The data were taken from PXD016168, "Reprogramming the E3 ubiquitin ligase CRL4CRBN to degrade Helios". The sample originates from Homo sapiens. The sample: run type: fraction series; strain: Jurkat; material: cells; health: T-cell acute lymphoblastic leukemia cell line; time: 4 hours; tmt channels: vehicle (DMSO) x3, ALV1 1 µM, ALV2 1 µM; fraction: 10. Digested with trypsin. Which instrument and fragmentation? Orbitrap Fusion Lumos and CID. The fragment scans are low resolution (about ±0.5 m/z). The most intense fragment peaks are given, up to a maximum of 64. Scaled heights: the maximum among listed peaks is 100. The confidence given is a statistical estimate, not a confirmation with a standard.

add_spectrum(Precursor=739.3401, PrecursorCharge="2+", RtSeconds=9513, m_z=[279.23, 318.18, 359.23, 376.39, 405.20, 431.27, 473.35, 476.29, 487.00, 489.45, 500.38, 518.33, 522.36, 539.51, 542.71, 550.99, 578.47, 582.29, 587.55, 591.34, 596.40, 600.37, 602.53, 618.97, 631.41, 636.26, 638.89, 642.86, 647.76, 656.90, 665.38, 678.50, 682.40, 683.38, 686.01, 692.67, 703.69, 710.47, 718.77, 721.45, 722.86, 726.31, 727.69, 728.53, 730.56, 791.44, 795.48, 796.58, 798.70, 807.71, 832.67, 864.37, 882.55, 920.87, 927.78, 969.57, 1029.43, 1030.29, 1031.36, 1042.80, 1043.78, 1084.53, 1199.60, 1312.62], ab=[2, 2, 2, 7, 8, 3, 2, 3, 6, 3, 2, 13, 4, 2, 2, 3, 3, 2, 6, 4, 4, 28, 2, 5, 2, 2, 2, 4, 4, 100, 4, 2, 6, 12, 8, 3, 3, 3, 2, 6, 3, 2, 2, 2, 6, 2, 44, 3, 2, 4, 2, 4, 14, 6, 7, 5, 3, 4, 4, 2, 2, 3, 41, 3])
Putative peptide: [TMT6plex]-EYC[Carbamidomethyl]ISSDDLF
Confidence: 99%
Other contenders: nothing close
Modified residues: a TMT 6/10/11-plex tag on the N-terminus and carbamidomethylation on C3
Error: +0.7 ppm
Protein's organism: Homo sapiens
Observed mass: 1476.666 Da
Specificity: one end was not made by the enzyme
Order taken from the database: E1-Y2
Fragment assignments:
y2	279.23
b2	522.36
y5-H2O	578.47
y5	596.40
b3	682.40
y6	683.38
precursor-H2O++	730.56
b4	795.48
b5	882.55
b6	969.57
b7	1084.53
b8	1199.60
b9	1312.62